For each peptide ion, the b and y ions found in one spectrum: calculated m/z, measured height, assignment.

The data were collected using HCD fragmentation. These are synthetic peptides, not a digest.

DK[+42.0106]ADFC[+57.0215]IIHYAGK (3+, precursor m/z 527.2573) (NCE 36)
147.1128, 16% "y1"
204.1343, 48% "y2"
275.1714, 40% "y3"
286.1397, 59% "b2"
288.1505, 9% "y5++"
310.1397, 2% "b5++"
344.6925, 4% "y6++"
357.1768, 24% "b3"
401.2345, 2% "y7++"
438.2347, 78% "y4"
472.2038, 12% "b4"
481.2498, 31% "y8++"
554.7841, 27% "y9++"
575.2936, 100% "y5"
612.2975, 14% "y10++"
619.2722, 6% "b5"
647.8161, 14% "y11++"
688.3777, 82% "y6"
779.3029, 3% "b6"
801.4617, 53% "y7"
961.4924, 44% "y8"
1108.5608, 9% "y9"
1223.5878, 3% "y10"

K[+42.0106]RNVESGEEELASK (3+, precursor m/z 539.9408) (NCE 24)
147.1128, 5% "y1"
234.1448, 21% "y2"
270.6663, 22% "b4++"
305.1819, 23% "y3"
327.2139, 2% "b2"
335.1876, 82% "b5++"
338.6792, 4% "y6++"
378.7036, 30% "b6++"
403.2005, 5% "y7++"
407.2143, 11% "b7++"
418.2660, 16% "y4"
431.7113, 12% "y8++"
441.2568, 15% "b3"
471.7356, 21% "b8++"
475.2273, 41% "y9++"
536.2569, 13% "b9++"
540.3253, 67% "b4"
547.3086, 29% "y5"
600.7782, 15% "b10++"
657.3203, 6% "b11++"
669.3679, 73% "b5"
676.3512, 65% "y6"
692.8388, 5% "b12++"
756.3999, 23% "b6"
805.3938, 27% "y7"
813.4213, 17% "b7"
862.4153, 46% "y8"
942.4639, 10% "b8"
949.4473, 100% "y9"
1071.5065, 2% "b9"
1078.4899, 7% "y10"
1200.5491, 3% "b10"

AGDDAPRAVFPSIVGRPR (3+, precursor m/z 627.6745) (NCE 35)
129.0659, 18% "b2"
175.1190, 26% "y1"
214.6400, 2% "y3++"
243.1508, 6% "y4++"
244.0928, 19% "b3"
272.1717, 27% "y2"
292.6850, 24% "y5++"
342.1590, 3% "b7++"
349.2270, 16% "y6++"
359.1198, 24% "b4"
377.6776, 16% "b8++"
392.7430, 5% "y7++"
427.2118, 11% "b9++"
428.2728, 11% "y3"
430.1569, 10% "b5"
441.2694, 100% "y8++"
485.2943, 52% "y4"
500.7460, 8% "b10++"
514.8036, 29% "y9++"
549.2723, 3% "b11++"
564.3378, 10% "y10++"
584.3627, 61% "y5"
592.7884, 3% "b12++"
599.8564, 26% "y11++"
683.3107, 8% "b7"
697.4468, 18% "y6"
754.3478, 18% "b8"
761.9519, 6% "y14++"
784.4788, 26% "y7"
805.4259, 6% "b16++"
819.4653, 5% "y15++"
853.4163, 50% "b9"
853.9523, 6% "b17++"
876.9788, 3% "y16++"
881.5316, 29% "y8"
905.4896, 6% "y17++"
1000.4847, 55% "b10"
1028.6000, 5% "y9"
1184.5695, 18% "b12"
1297.6536, 5% "b13"

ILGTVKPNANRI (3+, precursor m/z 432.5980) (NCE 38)
227.1754, 3% "b2"
342.6930, 4% "y6++"
402.2459, 2% "y3"
406.7405, 4% "y7++"
473.2831, 3% "y4"
535.3093, 2% "y10++"
587.3260, 7% "y5"
684.3787, 100% "y6"
812.4737, 16% "y7"
911.5421, 4% "y8"

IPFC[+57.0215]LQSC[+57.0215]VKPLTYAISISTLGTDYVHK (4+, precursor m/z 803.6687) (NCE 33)
147.1128, 11% "y1"
211.1441, 22% "b2"
284.1717, 58% "y2"
358.2125, 9% "b3"
383.2401, 15% "y3"
466.7455, 5% "y8++"
518.2432, 13% "b4"
546.3035, 43% "y4"
631.3272, 10% "b5"
661.3304, 11% "y5"
722.3780, 5% "b12++"
759.3858, 13% "b6"
762.3781, 21% "y6"
772.9018, 5% "b13++"
819.3995, 100% "y7"
846.4178, 10% "b7"
854.4335, 27% "b14++"
889.9520, 22% "b15++"
932.4836, 44% "y8"
946.4941, 9% "b16++"
990.0101, 8% "b17++"
1006.4485, 6% "b8"
1033.5312, 33% "y9"
1105.5168, 26% "b9"
1120.5634, 50% "y10"
1233.6118, 14% "b10"
1320.6794, 13% "y12"

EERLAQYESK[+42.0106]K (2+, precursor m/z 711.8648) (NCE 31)
147.1128, 58% "y1"
259.0925, 1% "b2"
317.2183, 65% "y2"
364.1903, 1% "b6++"
404.2504, 78% "y3"
415.1936, 16% "b3"
445.7220, 1% "b7++"
510.2433, 4% "b8++"
528.2776, 8% "b4"
533.2930, 24% "y4"
553.7593, 1% "b9++"
582.8222, 28% "y9++"
599.3148, 22% "b5"
638.8120, 6% "b10++"
647.3435, 86% "y10++"
696.3563, 35% "y5"
727.3734, 49% "b6"
824.4149, 14% "y6"
890.4366, 40% "b7"
895.4520, 17% "y7"
1008.5360, 14% "y8"
1019.4792, 100% "b8"
1106.5112, 61% "b9"
1164.6372, 2% "y9"
1276.6168, 67% "b10"

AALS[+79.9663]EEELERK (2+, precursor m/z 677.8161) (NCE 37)
143.0815, 35% "b2"
147.1128, 20% "y1"
256.1656, 11% "b3"
303.2139, 40% "y2"
402.2165, 9% "y6++"
432.2565, 22% "y3"
545.3406, 56% "y4"
674.3832, 75% "y5"
803.4258, 100% "y6"
932.4683, 43% "y7"
1099.4667, 10% "y8"

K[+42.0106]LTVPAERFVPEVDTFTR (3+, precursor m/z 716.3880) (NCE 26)
284.1969, 23% "b2"
385.2445, 14% "b3"
482.7404, 10% "y8++"
484.3130, 4% "b4"
524.2827, 5% "y4"
542.8111, 5% "b9++"
592.3453, 5% "b10++"
639.3097, 1% "y5"
683.8593, 2% "y11++"
738.3781, 3% "y6"
832.4255, 88% "y14++"
881.9598, 16% "y15++"
932.4836, 100% "y16++"
964.4734, 21% "y8"
989.0256, 11% "y17++"
1084.6150, 1% "b9"
1183.6833, 6% "b10"

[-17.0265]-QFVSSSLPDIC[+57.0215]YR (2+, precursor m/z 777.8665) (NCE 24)
175.1190, 2% "y1"
338.1823, 3% "y2"
358.1761, 16% "b3"
412.1920, 2% "y6++"
445.2082, 27% "b4"
498.2129, 13% "y3"
532.2402, 4% "b5"
599.2820, 2% "y10++"
611.2970, 4% "y4"
619.2722, 2% "b6"
726.3239, 2% "y5"
732.3563, 2% "b7"
823.3767, 100% "y6"
936.4608, 9% "y7"
1023.4928, 11% "y8"
1110.5248, 6% "y9"
1197.5569, 4% "y10"

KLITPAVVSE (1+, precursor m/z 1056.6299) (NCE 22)
355.2704, 2% "b3"
456.3181, 21% "b4"
553.3708, 2% "b5"
601.3192, 86% "y6"
624.4079, 14% "b6"
702.3668, 28% "y7"
723.4763, 68% "b7"
815.4509, 7% "y8"
822.5447, 100% "b8"
909.5768, 32% "b9"
928.5350, 6% "y9"

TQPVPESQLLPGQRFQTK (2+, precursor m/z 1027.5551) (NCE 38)
230.1135, 81% "b2"
248.1605, 2% "y2"
327.1663, 13% "b3"
426.2347, 2% "b4"
523.2875, 2% "y4"
679.3886, 4% "y5"
701.8937, 2% "y12++"
807.4471, 1% "y6"
814.9414, 11% "y14++"
864.4686, 10% "y7"
961.5214, 100% "y8"
1074.6055, 25% "y9"
1187.6896, 12% "y10"
1315.7480, 5% "y11"
1402.7802, 9% "y12"
1531.8228, 2% "y13"
1628.8755, 26% "y14"
1678.8911, 1% "b15"
1824.9967, 1% "y16"